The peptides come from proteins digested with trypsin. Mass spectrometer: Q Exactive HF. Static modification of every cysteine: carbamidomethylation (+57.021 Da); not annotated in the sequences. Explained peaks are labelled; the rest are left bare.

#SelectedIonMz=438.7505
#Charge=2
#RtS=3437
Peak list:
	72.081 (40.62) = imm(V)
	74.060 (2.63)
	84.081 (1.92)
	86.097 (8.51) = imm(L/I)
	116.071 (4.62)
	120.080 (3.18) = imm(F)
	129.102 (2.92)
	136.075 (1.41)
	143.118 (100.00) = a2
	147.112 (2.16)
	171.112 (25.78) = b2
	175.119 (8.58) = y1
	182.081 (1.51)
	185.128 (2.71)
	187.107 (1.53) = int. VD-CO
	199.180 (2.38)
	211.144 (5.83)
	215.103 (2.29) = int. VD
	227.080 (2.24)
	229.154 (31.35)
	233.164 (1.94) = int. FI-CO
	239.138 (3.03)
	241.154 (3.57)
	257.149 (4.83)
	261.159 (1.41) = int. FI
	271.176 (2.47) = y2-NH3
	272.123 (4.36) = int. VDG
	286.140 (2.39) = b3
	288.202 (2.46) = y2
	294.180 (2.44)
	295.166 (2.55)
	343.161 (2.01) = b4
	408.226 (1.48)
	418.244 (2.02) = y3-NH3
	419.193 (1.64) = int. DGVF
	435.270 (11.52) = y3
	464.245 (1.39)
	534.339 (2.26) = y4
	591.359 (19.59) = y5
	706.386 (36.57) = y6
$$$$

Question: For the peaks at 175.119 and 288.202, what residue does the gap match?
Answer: Difference 113.083, in line with leucine or isoleucine (L/I) (residue mass 113.084).

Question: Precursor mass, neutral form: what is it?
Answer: With 1.00728 as the proton mass, (m/z − 1.00728) × 2 = 875.486 Da.

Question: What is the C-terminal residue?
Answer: Arginine [R].

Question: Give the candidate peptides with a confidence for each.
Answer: AVDGVFIR
Posterior probability: 99%

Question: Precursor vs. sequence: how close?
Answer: Computed m/z 438.7505, giving -0.1 ppm error.

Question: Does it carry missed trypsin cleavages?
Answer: Missed cleavages: none.